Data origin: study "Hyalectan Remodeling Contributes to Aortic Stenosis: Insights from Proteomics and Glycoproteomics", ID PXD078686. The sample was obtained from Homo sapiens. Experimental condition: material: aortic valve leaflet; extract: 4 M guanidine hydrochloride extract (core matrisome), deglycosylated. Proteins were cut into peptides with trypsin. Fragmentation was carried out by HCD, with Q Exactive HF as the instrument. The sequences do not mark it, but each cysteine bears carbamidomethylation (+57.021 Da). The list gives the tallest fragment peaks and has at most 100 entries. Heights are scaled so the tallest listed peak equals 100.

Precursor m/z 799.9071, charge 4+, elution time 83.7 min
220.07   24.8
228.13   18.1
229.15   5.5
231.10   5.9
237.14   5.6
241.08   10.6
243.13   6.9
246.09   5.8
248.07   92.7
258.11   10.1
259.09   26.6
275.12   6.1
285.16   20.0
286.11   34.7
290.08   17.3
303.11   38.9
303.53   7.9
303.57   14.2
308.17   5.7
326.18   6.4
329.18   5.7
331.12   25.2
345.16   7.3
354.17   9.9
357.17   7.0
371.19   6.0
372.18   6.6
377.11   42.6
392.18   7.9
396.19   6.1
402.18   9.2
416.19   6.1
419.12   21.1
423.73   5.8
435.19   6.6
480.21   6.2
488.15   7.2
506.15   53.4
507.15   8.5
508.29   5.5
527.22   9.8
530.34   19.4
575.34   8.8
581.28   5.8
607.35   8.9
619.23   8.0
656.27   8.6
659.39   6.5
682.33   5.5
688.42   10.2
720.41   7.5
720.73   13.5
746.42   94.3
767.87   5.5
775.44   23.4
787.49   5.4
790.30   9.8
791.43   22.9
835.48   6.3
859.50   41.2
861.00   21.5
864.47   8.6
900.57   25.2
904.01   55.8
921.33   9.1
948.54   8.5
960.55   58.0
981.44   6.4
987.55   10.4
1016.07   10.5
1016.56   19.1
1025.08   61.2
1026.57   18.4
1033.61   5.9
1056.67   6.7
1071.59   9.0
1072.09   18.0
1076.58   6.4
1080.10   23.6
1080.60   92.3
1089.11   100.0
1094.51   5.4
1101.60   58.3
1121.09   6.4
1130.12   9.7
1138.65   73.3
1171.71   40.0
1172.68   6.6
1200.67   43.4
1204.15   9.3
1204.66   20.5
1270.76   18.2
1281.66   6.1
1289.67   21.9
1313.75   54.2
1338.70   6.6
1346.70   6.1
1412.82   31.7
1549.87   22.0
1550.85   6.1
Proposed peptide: SCEELGNMVQELSGLHVLVNQLSENLKR
Conf.: very strong, 99%
Competing matches: none
Formula: C134H226N40O46S2 | Monoisotopic mass: 3195.6016 Da | Intensity explained: 74% | Backbone bonds with an ion: 20 of 27 | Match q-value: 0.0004
Assignments:
220.07,a2
228.13,internal VQ
231.10,internal EE-CO
237.14,internal HV
241.08,internal EE-H2O
243.13,internal EL
246.09,internal NM
248.07,b2
258.11,internal QE
259.09,internal EE
285.16,internal LGN
290.08,internal CE
303.11,internal GNM
308.17,internal GLH
331.12,internal SEN
345.16,internal NMV
354.17,internal EEL-H2O
371.19,internal QEL
372.18,internal EEL
377.11,b3
416.19,internal LGNM
419.12,internal CEE
488.15,b4-H2O
506.15,b4
530.34,y4
619.23,b5
659.39,y5
746.42,y6
775.44,y13²⁺
790.30,b7
859.50,y7
904.01,y16²⁺
921.33,b8
960.55,y17²⁺
987.55,y8
1016.07,y18-H2O²⁺
1016.56,y18-NH3²⁺
1025.08,y18²⁺
1080.10,y19-H2O²⁺
1080.60,y19-NH3²⁺
1089.11,y19²⁺
1101.60,y9
1130.12,y20-NH3²⁺
1138.65,y20²⁺
1200.67,y10
1204.15,y21²⁺
1289.67,y23²⁺
1313.75,y11
1412.82,y12
1549.87,y13